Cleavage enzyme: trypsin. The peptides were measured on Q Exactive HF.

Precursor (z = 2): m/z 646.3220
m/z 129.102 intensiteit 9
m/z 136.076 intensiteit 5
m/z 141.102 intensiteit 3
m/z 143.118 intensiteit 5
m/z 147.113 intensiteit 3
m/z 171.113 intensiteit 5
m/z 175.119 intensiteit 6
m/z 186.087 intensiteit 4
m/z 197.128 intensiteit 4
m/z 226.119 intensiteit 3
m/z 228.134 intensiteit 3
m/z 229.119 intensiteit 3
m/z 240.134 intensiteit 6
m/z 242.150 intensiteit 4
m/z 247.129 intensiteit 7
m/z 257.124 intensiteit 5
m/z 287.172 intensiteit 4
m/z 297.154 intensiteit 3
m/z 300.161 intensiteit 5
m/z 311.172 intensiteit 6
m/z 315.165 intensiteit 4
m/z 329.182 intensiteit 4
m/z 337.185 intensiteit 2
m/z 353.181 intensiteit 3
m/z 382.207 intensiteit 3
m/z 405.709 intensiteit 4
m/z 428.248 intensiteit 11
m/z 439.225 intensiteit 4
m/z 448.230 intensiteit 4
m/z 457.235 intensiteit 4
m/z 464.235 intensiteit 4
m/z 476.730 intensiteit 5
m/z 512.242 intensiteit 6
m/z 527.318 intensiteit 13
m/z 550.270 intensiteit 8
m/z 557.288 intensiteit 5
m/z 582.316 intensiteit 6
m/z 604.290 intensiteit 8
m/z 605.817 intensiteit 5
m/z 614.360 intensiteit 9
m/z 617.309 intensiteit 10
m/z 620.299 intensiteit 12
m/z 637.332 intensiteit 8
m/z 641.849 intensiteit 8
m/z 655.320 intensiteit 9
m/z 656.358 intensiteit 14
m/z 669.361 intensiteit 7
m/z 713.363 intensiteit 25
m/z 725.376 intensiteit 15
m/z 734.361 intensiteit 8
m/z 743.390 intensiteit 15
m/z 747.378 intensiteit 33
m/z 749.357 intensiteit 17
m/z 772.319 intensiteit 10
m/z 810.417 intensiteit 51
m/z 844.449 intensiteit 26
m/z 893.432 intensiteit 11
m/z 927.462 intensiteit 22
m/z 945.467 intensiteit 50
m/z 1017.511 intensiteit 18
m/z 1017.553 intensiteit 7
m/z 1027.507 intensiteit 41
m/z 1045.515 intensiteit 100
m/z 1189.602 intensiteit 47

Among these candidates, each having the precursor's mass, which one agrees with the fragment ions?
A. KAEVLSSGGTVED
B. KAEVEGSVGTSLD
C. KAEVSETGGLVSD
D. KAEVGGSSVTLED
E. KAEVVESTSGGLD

KAEVVESTSGGLD, choice E. Counting the matched b and y ions gives 2 for A, 5 for B, 2 for C, 3 for D and 8 for E.

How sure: 99%
Peaks accounted for: 143.118 is internal GL-CO, 171.113 is internal GL, 228.134 is internal GGL, 229.119 is y2-H2O+, 247.129 is y2+, 311.172 is b3-H2O+, 315.165 is internal SGGL, 329.182 is b3+, 428.248 is b4+, 457.235 is b9-H2O++, 527.318 is b5+, 656.358 is b6+, 725.376 is b7-H2O+, 743.390 is b7+, 844.449 is b8+, 1027.507 is b11-H2O+, 1045.515 is b11+